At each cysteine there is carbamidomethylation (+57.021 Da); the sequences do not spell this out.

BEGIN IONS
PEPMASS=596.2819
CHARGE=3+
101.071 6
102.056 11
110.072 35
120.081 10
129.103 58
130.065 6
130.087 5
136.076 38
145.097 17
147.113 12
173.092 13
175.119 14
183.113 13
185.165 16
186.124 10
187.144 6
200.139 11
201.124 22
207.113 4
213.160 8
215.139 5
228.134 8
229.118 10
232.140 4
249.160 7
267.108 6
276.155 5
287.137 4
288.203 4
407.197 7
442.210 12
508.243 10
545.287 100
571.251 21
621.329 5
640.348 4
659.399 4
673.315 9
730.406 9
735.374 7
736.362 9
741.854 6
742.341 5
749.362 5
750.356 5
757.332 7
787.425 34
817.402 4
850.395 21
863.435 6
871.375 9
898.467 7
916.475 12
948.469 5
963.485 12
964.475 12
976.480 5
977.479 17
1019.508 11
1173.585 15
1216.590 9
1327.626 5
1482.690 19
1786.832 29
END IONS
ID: [+27.9949]-IYHEWNEGGKPCLR [85%] / another sequence or form [15%]
Formula: C79H115N23O23S
Calculated mass: 1785.8257 Da
Explained intensity: 49%
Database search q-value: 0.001
From protein: Acetyl-CoA carboxylase, putative (Tb08.10K10.720, Q57YR7)
Residues: 1323-1336
Observed mass: 1785.824 Da
Order not fixed by the main ion series: I1-Y2, G9-K10, P11-C12
Ions assigned:
| m/z | ion |
|---|---|
| 102.056 | imm(E) |
| 110.072 | imm(H) |
| 136.076 | imm(Y) |
| 175.119 | y1 |
| 186.124 | int GK |
| 267.108 | int HE |
| 287.137 | b2-H2O |
| 288.203 | y2 |
| 442.210 | b3 |
| 545.287 | y4 |
| 571.251 | b4 |
| 673.315 | y11++ |
| 730.406 | y6 |
| 741.854 | y12++ |
| 757.332 | b5 |
| 787.425 | y7 |
| 871.375 | b6 |
| 916.475 | y8 |
| 1216.590 | y10 |
| 1327.626 | y11-H2O |
| 1482.690 | y12 |
| 1786.832 | prec |

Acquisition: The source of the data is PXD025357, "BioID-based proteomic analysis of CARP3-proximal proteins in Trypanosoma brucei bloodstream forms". Sample organism: Trypanosoma brucei. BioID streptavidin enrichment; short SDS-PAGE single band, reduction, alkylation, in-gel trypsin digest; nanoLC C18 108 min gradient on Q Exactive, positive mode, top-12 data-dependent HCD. Sample conditions: material: cells; time: bloodstream form. Protein digestion was performed with trypsin. The experiment used Q Exactive as its mass spectrometer. Peaks come from MaxQuant's processed lists, in which most multiply charged fragments are given as 1+.